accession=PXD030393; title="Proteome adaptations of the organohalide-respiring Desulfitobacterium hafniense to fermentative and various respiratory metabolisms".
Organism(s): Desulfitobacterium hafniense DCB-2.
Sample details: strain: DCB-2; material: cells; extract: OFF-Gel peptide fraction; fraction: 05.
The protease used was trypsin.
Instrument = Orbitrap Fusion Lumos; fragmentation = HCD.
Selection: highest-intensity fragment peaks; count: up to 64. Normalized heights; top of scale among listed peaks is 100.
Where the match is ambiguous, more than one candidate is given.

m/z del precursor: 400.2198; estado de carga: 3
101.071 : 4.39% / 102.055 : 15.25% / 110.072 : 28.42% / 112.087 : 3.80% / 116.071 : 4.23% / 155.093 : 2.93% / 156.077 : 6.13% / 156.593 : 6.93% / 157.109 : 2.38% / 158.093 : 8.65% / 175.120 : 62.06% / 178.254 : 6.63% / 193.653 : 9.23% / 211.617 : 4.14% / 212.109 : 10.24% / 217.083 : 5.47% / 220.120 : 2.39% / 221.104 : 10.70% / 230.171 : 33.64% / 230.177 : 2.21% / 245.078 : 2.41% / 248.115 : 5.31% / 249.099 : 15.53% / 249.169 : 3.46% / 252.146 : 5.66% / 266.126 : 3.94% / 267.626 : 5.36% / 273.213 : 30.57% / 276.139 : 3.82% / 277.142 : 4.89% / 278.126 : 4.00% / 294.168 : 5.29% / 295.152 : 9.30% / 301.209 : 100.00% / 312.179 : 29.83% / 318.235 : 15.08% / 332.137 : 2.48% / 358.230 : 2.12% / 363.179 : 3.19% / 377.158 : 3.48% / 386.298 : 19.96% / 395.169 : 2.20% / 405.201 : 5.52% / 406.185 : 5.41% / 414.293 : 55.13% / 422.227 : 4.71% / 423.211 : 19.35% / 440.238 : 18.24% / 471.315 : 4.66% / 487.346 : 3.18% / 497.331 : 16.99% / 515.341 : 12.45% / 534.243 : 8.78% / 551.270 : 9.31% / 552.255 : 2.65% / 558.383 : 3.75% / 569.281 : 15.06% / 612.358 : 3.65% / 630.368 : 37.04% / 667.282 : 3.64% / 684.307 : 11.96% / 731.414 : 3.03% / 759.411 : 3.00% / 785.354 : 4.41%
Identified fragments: 175.120: y1, 312.179: y2, 156.593: y2++, 440.238: y3, 569.281: y4, 684.307: y5, 785.354: y6, 301.209: b1, 414.293: b2, 515.341: b3, 630.368: b4, 759.411: b5, 157.109: y1-H2O, 158.093: y1-NH3, 294.168: y2-H2O, 295.152: y2-NH3, 422.227: y3-H2O, 423.211: y3-NH3, 212.109: y3-NH3++, 551.270: y4-H2O, 552.255: y4-NH3, 276.139: y4-H2O++, 667.282: y5-NH3, 497.331: b3-H2O, 612.358: b4-H2O, 273.213: a1, 386.298: a2, 487.346: a3, 731.414: a5, 217.083: int TD, 245.078: int DE, 266.126: int QH, 377.158: int EQH-H2O, 395.169: int EQH, 101.071: immonium Q, 102.055: immonium E, 110.072: immonium H, 112.087: immonium R-NH3, 230.171: cleaved tag
Likeliest peptide: [TMT6plex]-AITDEQHR
Match probability: 0.99
Monoisotopic mass: 1197.6305 Da; Protein: ATP-dependent DNA helicase RecG (Dhaf_3834, B8FS62); Position in protein: 514-521; Specificity: one end was not made by the enzyme; Residues the ladder does not order: none